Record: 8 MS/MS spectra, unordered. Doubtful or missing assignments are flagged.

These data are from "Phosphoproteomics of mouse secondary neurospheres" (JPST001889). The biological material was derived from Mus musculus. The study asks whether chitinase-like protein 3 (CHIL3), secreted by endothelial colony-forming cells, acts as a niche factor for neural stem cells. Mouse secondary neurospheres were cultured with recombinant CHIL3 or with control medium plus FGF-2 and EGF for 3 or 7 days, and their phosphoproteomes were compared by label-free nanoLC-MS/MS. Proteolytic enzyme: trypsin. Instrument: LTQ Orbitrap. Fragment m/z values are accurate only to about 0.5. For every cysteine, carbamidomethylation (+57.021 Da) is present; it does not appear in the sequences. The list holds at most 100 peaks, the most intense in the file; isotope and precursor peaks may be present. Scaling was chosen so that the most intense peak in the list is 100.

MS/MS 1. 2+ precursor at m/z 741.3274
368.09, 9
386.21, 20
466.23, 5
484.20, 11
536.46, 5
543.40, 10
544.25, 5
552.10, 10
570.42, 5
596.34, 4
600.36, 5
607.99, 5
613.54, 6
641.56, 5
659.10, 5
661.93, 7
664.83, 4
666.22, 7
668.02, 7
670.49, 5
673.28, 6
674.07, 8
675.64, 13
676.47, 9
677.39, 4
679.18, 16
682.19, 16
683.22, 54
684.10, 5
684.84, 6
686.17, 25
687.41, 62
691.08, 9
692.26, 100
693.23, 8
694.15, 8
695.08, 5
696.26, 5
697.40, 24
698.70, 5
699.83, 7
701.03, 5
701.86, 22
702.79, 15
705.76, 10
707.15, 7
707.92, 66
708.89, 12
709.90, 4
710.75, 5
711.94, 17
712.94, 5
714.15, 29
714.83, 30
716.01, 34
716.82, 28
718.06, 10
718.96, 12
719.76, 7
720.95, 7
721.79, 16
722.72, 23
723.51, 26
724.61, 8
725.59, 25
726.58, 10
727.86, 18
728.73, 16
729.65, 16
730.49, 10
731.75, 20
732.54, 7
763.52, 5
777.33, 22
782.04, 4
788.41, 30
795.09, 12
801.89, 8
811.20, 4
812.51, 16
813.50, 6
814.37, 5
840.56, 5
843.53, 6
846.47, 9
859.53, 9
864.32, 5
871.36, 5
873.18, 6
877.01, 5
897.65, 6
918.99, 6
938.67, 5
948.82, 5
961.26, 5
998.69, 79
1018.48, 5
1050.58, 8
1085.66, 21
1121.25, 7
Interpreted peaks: y6 (687.41) | y7 (788.41) | y9 (998.69) | y10 (1085.66) | y10²⁺ (543.40) | b5 (484.20) | b5-H3PO4 (386.21) | b5-H2O (466.23) | b7-H3PO4 (596.34) | b8-H3PO4 (697.40) | b8-H2O (777.33) | prec-H3PO4²⁺ (692.26)
Proposed peptides:
1. S(+79.97)ASASPLTPCSAPR | 70%
2. SAS(+79.97)ASPLTPCSAPR | 15%
The doubt is over which residue is modified.

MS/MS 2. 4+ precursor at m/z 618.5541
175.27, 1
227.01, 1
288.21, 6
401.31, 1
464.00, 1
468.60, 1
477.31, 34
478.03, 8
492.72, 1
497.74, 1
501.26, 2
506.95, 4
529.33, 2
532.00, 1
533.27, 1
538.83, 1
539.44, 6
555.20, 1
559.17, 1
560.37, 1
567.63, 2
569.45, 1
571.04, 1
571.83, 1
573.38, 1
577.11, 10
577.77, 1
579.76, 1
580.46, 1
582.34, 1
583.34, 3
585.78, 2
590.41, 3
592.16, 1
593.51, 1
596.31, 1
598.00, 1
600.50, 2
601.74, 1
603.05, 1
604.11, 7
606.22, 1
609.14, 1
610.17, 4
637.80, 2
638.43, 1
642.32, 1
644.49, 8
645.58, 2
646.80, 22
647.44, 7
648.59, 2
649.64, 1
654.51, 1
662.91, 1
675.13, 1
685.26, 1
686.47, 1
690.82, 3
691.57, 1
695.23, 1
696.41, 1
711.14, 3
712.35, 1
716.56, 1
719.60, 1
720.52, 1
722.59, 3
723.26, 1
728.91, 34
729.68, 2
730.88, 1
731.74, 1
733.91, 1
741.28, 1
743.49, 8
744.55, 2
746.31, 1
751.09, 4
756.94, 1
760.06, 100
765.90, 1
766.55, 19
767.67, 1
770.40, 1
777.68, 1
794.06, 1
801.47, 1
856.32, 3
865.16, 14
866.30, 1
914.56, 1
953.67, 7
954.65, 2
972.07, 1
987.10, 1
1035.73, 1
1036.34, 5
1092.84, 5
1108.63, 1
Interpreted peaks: y2 (288.21) | y5 (644.49) | y6 (743.49) | y8 (953.67) | y8²⁺ (477.31) | y10²⁺ (590.41) | b13²⁺ (760.06) | b15²⁺ (865.16) | b15³⁺ (577.11) | b19²⁺ (1092.84) | b19³⁺ (728.91) | b20³⁺ (766.55) | b13-H2O²⁺ (751.09) | y5 iso1 (645.58) | y6 iso1 (744.55) | y8 iso1 (954.65)
Proposed peptides:
1. SRS(+79.97)PPDRDATEPEPLVDQLIR | 65%
2. S(+79.97)RSPPDRDATEPEPLVDQLIR | 15%
3. SRSPPDRDAT(+79.97)EPEPLVDQLIR | 15%
The doubt is over which residue is modified.

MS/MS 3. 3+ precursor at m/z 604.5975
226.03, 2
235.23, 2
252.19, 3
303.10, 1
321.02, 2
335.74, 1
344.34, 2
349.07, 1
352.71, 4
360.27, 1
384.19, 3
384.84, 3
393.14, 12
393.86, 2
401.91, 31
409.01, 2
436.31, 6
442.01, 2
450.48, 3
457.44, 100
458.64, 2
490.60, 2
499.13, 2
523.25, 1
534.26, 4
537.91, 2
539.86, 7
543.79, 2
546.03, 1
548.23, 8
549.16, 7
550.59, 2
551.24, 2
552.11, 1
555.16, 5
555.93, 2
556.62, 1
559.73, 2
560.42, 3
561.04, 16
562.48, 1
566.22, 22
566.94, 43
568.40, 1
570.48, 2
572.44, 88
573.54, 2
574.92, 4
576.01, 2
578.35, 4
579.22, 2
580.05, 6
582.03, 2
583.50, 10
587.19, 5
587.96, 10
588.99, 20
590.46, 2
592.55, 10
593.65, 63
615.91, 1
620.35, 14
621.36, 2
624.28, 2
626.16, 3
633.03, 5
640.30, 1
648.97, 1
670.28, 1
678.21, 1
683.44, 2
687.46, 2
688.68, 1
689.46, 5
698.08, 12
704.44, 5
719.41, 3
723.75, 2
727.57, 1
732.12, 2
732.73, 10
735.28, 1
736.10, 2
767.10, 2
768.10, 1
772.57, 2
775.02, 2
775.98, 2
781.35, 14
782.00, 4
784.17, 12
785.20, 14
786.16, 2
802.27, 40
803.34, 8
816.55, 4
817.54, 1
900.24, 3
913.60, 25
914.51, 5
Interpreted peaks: y7 (784.17) | b11²⁺ (689.46) | b12-H3PO4²⁺ (698.08)
Proposed peptides:
1. KIYS(+79.97)DEVLPT(+79.97)ADTTV | 35%
2. KIY(+79.97)SDEVLPT(+79.97)ADTTV | 15%
3. KIYS(+79.97)DEVLPTADTT(+79.97)V | 5%
4. KIYSDEVLPTADT(+79.97)T(+79.97)V | 5%
5. another sequence or form | 40%
The doubt is over which residue is modified.

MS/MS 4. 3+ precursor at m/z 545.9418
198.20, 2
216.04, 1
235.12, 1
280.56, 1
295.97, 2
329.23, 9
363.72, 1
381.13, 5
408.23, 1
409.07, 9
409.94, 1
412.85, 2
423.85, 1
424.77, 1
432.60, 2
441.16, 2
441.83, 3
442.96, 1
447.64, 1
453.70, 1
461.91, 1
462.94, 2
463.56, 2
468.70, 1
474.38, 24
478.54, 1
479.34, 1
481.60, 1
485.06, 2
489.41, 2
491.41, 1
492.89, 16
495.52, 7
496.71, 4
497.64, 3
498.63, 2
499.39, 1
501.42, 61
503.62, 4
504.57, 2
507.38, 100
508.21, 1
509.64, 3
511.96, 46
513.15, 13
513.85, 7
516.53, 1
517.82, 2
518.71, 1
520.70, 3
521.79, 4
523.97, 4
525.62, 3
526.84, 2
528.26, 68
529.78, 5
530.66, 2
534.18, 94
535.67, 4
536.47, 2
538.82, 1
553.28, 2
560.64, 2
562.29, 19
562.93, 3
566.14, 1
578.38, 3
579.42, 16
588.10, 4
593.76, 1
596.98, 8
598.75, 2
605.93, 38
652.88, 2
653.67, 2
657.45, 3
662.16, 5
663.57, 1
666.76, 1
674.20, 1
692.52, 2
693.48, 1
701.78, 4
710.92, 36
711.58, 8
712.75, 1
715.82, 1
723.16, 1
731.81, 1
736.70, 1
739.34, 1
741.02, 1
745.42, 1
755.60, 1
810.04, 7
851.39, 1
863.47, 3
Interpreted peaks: y6 (657.45) | y6²⁺ (329.23) | y9²⁺ (511.96) | y11²⁺ (605.93) | y13²⁺ (710.92) | y13³⁺ (474.38) | y9-H3PO4²⁺ (462.94) | y11-H2O²⁺ (596.98) | b2-H2O (198.20)
Proposed peptides:
1. QSPISTPTS(+79.97)PGSLRK | 90%

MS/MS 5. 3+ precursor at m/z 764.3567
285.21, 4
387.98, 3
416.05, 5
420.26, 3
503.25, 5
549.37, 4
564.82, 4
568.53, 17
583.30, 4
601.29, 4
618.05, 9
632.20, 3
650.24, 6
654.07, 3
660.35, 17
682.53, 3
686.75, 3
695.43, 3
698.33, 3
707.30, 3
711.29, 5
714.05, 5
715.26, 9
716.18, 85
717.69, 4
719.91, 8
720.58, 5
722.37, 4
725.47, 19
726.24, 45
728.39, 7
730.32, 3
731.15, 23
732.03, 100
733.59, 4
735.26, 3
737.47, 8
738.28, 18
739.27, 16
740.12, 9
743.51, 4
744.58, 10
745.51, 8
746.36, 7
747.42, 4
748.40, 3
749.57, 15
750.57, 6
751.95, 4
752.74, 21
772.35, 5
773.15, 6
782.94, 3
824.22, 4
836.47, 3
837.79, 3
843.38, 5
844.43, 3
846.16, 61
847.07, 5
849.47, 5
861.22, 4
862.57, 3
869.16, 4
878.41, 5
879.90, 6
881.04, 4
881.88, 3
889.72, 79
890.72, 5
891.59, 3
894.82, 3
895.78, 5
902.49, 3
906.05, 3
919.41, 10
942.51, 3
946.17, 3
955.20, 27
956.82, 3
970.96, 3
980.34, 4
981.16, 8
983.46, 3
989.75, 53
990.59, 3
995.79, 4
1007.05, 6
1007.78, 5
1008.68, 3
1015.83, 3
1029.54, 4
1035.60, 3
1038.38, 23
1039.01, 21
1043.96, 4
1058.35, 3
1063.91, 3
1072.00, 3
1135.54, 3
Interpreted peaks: y4 (420.26) | y5 (549.37) | y7 (749.57) | y8 (878.41) | y10 (1135.54) | y10²⁺ (568.53) | y11²⁺ (618.05) | y13²⁺ (716.18) | y15²⁺ (846.16) | y16²⁺ (889.72) | y17²⁺ (955.20) | y18²⁺ (1038.38) | b5 (601.29) | y6-H2O (660.35) | y18-H3PO4²⁺ (989.75) | b3-H3PO4 (285.21) | b5-H3PO4 (503.25) | b6-H3PO4 (650.24) | b6-NH3 or y19³⁺ (731.15) | prec-H3PO4³⁺ (732.03) | y7 iso1 (750.57)
Proposed peptides:
1. TNS(+79.97)MSFLPVVKEEAEESSVK | 90%

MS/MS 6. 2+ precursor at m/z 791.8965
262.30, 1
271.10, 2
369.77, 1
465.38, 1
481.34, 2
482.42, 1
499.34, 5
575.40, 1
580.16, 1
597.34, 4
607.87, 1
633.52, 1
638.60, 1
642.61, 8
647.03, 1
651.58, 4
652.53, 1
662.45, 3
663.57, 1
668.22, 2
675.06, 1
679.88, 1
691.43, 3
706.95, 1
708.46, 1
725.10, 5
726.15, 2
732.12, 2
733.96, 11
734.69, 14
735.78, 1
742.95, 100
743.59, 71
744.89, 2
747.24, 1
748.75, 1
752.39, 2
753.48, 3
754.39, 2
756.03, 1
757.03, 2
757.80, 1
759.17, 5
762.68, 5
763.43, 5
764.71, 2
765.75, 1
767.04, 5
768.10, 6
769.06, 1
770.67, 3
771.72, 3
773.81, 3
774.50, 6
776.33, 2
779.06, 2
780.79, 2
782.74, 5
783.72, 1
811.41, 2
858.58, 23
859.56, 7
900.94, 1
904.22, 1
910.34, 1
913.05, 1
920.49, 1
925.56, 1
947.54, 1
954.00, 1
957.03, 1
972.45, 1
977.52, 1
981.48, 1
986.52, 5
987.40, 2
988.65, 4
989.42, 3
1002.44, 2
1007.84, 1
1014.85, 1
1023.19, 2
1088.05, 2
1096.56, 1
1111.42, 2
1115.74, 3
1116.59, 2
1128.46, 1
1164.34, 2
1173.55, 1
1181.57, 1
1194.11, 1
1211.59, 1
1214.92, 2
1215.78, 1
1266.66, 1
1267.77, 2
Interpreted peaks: y6 (662.45) | y8 (858.58) | y9 (986.52) | y10 (1115.74) | y12²⁺ (691.43) | b5 (597.34) | b6 (725.10) | y12-H3PO4²⁺ (642.61) | b3-H3PO4 (271.10) | prec-H3PO4²⁺ (742.95) | y6 iso1 (663.57) | b6 iso1 (726.15) | y8 iso1 (859.56) | y9 iso1 (987.40)
Proposed peptides:
1. SNS(+79.97)VEKPVSSLLSR | 80%
2. S(+79.97)NSVEKPVSSLLSR | 20%
The doubt is over which residue is modified.

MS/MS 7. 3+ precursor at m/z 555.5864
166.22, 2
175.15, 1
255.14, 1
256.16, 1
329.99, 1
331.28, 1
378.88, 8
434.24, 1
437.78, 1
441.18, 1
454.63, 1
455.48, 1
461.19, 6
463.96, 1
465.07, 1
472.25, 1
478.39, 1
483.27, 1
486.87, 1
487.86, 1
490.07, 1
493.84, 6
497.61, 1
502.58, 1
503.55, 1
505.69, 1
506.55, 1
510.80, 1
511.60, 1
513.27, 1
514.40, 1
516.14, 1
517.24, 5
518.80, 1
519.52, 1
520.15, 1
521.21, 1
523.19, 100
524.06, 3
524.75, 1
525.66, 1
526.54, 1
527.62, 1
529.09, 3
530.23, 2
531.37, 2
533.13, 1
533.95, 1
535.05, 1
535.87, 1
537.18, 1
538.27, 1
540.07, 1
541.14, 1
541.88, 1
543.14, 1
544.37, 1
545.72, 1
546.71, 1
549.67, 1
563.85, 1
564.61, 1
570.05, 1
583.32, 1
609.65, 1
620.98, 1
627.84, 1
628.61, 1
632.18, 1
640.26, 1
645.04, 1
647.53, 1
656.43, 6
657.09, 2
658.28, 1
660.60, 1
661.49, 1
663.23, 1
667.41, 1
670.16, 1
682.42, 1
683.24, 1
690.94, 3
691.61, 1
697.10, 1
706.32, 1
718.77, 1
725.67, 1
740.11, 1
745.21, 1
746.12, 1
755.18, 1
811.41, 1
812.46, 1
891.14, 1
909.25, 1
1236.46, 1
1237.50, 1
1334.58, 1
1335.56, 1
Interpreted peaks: y5²⁺ (378.88) | y11²⁺ (656.43) | b10²⁺ (529.09) | y12-H3PO4²⁺ (690.94) | y12-H3PO4³⁺ (461.19) | prec-H3PO4³⁺ (523.19)
Proposed peptides:
1. SVS(+79.97)GKTPGDFYDRR | 80%
2. S(+79.97)VSGKTPGDFYDRR | 15%
The doubt is over which residue is modified.

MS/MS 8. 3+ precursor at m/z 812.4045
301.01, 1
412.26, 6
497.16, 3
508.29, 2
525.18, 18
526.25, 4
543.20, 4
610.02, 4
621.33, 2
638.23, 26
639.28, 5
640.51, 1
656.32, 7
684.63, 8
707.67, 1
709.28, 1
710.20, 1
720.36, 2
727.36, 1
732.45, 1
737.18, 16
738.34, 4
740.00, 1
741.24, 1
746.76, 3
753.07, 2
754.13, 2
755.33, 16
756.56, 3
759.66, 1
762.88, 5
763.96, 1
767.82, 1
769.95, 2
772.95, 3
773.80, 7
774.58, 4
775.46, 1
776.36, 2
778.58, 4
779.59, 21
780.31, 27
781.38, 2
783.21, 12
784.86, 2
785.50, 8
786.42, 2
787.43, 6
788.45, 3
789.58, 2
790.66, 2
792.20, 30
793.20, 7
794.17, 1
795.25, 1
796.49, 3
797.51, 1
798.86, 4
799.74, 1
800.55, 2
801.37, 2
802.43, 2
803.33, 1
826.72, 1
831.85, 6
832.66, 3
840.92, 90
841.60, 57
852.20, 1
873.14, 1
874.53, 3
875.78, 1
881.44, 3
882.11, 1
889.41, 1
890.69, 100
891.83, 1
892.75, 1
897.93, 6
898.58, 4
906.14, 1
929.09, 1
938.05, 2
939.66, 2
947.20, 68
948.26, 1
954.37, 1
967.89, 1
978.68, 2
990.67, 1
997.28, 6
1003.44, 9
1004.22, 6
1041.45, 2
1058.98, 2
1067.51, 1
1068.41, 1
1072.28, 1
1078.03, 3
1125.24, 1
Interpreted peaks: y8 (874.53) | y12²⁺ (684.63) | y15²⁺ (840.92) | y16²⁺ (890.69) | y17²⁺ (947.20) | y18²⁺ (1003.44) | b5 (543.20) | b6 (656.32) | b7 (755.33) | b5-H2O (525.18) | b6-H2O (638.23) | b7-H2O or y21-H3PO4³⁺ (737.18) | y15-H3PO4²⁺ or y14²⁺ (792.20)
Proposed peptides:
1. EGDQLIVPSEPTKS(+79.97)PESVTLTK | 85%
2. EGDQLIVPSEPTKSPES(+79.97)VTLTK | 10%
The doubt is over which residue is modified.